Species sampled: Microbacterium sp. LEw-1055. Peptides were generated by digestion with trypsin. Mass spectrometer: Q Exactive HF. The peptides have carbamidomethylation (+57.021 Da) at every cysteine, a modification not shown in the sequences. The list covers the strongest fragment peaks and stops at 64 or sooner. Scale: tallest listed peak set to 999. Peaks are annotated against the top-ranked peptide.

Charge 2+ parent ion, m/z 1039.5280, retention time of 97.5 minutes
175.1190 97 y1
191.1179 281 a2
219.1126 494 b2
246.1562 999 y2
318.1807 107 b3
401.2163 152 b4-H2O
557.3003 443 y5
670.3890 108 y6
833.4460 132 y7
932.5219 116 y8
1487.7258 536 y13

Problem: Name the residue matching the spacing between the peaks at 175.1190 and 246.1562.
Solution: Observed difference: 71.0372. Matching residue: alanine (A). Residue mass: 71.0371.

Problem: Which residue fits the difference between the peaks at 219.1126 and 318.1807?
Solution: The spacing of 99.0681 matches valine (V), whose residue mass is 99.0684.

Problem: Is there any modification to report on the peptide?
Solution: Negative.

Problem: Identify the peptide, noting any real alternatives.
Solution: AFVTATPDEVDVYLPVDAR (99%)

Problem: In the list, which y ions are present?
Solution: y1, y2, y5, y6, y7, y8 and y13.